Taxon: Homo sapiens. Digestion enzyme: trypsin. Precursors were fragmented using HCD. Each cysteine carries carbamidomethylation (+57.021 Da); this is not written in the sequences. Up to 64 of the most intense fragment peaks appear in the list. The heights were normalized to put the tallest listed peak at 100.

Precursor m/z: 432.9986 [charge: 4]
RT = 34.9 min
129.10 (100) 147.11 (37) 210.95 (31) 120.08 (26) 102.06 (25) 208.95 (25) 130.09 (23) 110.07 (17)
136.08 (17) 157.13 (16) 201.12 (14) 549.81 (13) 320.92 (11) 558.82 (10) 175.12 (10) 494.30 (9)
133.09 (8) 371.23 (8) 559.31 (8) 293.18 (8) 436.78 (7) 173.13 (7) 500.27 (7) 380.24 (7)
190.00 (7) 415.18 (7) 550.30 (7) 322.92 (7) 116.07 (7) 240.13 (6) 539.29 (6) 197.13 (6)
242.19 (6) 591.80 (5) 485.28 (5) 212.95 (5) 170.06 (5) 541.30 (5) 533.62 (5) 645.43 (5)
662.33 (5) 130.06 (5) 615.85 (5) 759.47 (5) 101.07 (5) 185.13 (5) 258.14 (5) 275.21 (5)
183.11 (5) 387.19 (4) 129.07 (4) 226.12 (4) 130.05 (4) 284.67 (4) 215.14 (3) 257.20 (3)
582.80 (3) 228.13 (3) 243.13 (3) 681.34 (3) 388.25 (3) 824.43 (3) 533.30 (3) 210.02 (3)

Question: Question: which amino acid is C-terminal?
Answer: Lysine (K).

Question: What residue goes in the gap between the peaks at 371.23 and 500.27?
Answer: For a gap of 129.04, the match is glutamate (E), with residue mass 129.04.

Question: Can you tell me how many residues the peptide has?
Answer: 14 residues.

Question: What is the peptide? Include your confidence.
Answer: IKEELEDLNKEIKK (high)

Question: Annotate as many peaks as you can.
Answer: 129.10 (y1-H2O) | 147.11 (y1) | 102.06 (imm. E) | 130.09 (y1-NH3) | 549.81 (y9-H2O(2+)) | 558.82 (y9(2+)) | 494.30 (y8(2+)) | 371.23 (b3) | 436.78 (y7(2+)) | 500.27 (b4) | 380.24 (y6(2+)) | 550.30 (y9-NH3(2+)) | 539.29 (y13(3+)) | 242.19 (b2) | 645.43 (y5) | 662.33 (b11-H2O(2+)) | 759.47 (y6) | 275.21 (y2) | 387.19 (internal KEE) | 257.20 (y2-H2O)

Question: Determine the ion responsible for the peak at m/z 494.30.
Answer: m/z 494.30 is identified as y8(2+), representing the last 8 residues (DLNKEIKK), charge 2+.

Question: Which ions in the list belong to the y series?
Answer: y1, y2, y5, y6, y7, y8, y9 and y13.

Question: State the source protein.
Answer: Syntaxin-2 (STX2, P32856), residues 70 to 83.

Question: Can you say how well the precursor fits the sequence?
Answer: The expected m/z is 432.9990, making the error -0.9 ppm.